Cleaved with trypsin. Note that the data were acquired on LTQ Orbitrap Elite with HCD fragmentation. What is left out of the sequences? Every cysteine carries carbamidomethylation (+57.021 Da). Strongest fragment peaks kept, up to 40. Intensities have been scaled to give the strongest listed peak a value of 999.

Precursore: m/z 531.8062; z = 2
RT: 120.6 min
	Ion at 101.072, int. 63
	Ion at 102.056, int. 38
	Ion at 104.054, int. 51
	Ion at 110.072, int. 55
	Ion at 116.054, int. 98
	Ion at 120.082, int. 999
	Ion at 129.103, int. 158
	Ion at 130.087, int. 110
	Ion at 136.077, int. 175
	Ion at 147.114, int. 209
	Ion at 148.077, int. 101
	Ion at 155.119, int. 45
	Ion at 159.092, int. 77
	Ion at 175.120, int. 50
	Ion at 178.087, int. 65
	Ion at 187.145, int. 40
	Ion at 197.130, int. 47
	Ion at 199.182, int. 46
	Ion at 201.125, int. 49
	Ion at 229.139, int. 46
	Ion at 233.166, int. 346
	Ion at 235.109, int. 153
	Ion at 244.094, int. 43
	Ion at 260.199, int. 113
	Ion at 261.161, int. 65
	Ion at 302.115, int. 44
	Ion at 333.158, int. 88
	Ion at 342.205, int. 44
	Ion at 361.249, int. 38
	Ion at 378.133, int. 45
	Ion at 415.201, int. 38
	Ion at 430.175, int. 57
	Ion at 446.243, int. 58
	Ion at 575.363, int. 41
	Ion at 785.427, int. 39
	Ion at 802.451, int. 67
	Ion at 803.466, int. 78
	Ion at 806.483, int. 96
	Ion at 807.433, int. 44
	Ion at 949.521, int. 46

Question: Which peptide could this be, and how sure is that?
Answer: LFQDWLIK
Estimated confidence: almost certain, 99%

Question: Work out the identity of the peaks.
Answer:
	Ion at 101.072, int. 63 Q immonium
	Ion at 102.056, int. 38 unknown
	Ion at 104.054, int. 51 unknown
	Ion at 110.072, int. 55 unknown
	Ion at 116.054, int. 98 unknown
	Ion at 120.082, int. 999 F immonium
	Ion at 129.103, int. 158 y1-H2O
	Ion at 130.087, int. 110 y1-NH3
	Ion at 136.077, int. 175 unknown
	Ion at 147.114, int. 209 y1
	Ion at 148.077, int. 101 unknown
	Ion at 155.119, int. 45 unknown
	Ion at 159.092, int. 77 W immonium
	Ion at 175.120, int. 50 unknown
	Ion at 178.087, int. 65 unknown
	Ion at 187.145, int. 40 unknown
	Ion at 197.130, int. 47 unknown
	Ion at 199.182, int. 46 unknown
	Ion at 201.125, int. 49 unknown
	Ion at 229.139, int. 46 unknown
	Ion at 233.166, int. 346 a2
	Ion at 235.109, int. 153 unknown
	Ion at 244.094, int. 43 int QD
	Ion at 260.199, int. 113 y2
	Ion at 261.161, int. 65 b2
	Ion at 302.115, int. 44 int DW
	Ion at 333.158, int. 88 unknown
	Ion at 342.205, int. 44 unknown
	Ion at 361.249, int. 38 unknown
	Ion at 378.133, int. 45 unknown
	Ion at 415.201, int. 38 int DWL
	Ion at 430.175, int. 57 int QDW
	Ion at 446.243, int. 58 unknown
	Ion at 575.363, int. 41 unknown
	Ion at 785.427, int. 39 y6-NH3
	Ion at 802.451, int. 67 y6
	Ion at 803.466, int. 78 unknown
	Ion at 806.483, int. 96 unknown
	Ion at 807.433, int. 44 unknown
	Ion at 949.521, int. 46 y7

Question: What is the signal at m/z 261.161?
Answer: Peak m/z 261.161 -> b2: the first 2 residues (LF), charge 1+.

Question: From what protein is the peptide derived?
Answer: Ribosomal lysine N-methyltransferase 4 (RMS1, A0A1D8PNN9), residues 10 to 17.

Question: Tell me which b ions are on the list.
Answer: b2.